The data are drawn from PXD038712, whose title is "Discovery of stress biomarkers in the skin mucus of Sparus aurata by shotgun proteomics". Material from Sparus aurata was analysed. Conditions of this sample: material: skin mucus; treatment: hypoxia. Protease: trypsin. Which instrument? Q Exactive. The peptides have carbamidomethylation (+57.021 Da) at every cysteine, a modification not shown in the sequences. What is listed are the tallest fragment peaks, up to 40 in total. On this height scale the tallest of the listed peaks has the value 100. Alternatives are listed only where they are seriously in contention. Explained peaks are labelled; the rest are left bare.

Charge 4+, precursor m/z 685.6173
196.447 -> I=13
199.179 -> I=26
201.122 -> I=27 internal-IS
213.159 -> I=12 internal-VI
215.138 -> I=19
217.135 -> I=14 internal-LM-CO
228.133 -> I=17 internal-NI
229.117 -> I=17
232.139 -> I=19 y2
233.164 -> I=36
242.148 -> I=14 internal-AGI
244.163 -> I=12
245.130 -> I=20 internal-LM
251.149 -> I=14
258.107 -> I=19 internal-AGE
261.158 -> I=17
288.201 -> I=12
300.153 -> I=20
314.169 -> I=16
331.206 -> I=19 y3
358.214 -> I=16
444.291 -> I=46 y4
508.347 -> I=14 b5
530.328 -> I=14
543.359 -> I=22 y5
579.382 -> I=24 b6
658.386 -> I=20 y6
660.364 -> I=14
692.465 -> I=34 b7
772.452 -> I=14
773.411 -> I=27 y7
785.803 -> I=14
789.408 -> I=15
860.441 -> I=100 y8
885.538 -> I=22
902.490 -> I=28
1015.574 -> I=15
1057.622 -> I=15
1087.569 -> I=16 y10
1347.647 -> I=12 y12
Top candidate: APILLALMAGEAAGIMENISDDVIVGR
Reliability: 90%
Mods: none; Theoretical neutral mass: 2738.4347 Da; Precursor mass error: +2.0 ppm; Taxon: Sparus aurata; Neutral mass: 2738.440 Da